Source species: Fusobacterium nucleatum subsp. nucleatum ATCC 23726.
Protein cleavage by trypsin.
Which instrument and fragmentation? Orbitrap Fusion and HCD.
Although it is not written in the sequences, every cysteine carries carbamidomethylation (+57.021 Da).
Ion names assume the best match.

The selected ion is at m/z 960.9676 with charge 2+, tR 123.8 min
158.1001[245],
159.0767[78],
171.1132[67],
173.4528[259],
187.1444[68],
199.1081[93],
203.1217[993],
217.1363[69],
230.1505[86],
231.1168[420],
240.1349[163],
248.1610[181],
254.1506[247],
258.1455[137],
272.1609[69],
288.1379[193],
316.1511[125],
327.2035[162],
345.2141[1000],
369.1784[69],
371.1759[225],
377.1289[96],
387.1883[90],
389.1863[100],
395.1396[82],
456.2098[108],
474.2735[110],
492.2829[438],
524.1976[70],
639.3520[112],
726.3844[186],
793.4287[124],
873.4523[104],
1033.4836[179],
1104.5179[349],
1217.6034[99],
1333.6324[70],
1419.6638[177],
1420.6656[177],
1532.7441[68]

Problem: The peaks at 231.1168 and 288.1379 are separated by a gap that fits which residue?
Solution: Peak-to-peak difference 57.0211; matches glycine (G), residue mass 57.0215.

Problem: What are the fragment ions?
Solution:
- y2, 248.1610
- y3, 345.2141
- y4, 492.2829
- y5, 639.3520
- y6, 726.3844
- y7, 873.4523
- y8, 1033.4836
- y9, 1104.5179
- y10, 1217.6034
- y12, 1419.6638
- y13, 1532.7441
- b2, 231.1168
- b3, 288.1379
- b4, 389.1863
- y2-H2O, 230.1505
- y3-H2O, 327.2035
- y4-H2O, 474.2735
- b4-H2O, 371.1759
- a2, 203.1217
- int(GT), 159.0767
- int(PT-CO), 171.1132
- int(PT), 199.1081
- int(VGT-H2O), 240.1349
- int(GTL-H2O), 254.1506
- int(VGT), 258.1455
- int(GTL), 272.1609
- int(LSD), 316.1511
- int(CFS-H2O), 377.1289
- int(SDIA), 387.1883
- int(CFS), 395.1396
- y12 13C, 1420.6656

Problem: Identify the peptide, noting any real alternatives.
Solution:
  MVGTLSDIACFSFFPTK (almost certain)

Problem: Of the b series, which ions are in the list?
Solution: b2, b3 and b4.

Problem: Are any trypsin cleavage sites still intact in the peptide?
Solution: No missed sites.

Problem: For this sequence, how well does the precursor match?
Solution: Calculated m/z: 960.9653; error: +2.3 ppm.